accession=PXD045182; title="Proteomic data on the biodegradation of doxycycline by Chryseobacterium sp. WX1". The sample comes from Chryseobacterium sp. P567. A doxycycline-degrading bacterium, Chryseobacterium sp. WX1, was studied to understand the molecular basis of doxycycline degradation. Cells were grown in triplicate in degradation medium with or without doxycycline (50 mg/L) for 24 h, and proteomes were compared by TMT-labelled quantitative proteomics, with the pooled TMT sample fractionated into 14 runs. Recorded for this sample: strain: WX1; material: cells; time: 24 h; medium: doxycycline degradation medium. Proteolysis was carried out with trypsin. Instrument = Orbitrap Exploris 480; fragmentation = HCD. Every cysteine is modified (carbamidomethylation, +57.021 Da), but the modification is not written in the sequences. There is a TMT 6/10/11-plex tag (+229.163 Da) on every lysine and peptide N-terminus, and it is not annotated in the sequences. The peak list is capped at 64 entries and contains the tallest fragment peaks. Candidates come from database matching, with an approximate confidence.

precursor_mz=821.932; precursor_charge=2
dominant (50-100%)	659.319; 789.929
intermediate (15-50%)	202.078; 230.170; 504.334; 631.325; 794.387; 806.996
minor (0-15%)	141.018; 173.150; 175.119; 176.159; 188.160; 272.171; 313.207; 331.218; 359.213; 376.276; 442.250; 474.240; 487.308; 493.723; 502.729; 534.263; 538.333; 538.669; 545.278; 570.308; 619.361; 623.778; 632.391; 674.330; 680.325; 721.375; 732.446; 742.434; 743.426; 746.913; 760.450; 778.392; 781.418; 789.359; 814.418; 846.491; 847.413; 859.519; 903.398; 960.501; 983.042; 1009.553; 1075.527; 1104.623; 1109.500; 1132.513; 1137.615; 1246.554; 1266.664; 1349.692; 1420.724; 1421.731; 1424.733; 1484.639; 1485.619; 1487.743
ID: M[Oxidation]EQYNIDQK, probability 90%
Mods: oxidation on M1
Calculated monoisotopic mass: 1641.8438 Da
Share of listed intensity explained: 37%
Cleavages seen: 8 of 8
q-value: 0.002
Precursor neutral mass: 1641.849 Da
Stretches of unproven order: none
Annotation:
376.276: y1
504.334: y2
619.361: y3
732.446: y4
846.491: y5
1009.553: y6
1137.615: y7
1266.664: y8
487.308: y2-NH3
442.250: b2-CH4SO
570.308: b3-CH4SO
847.413: b5-CH4SO
960.501: b6-CH4SO
1075.527: b7-CH4SO
789.929: parent-CH4SO++
230.170: tag ion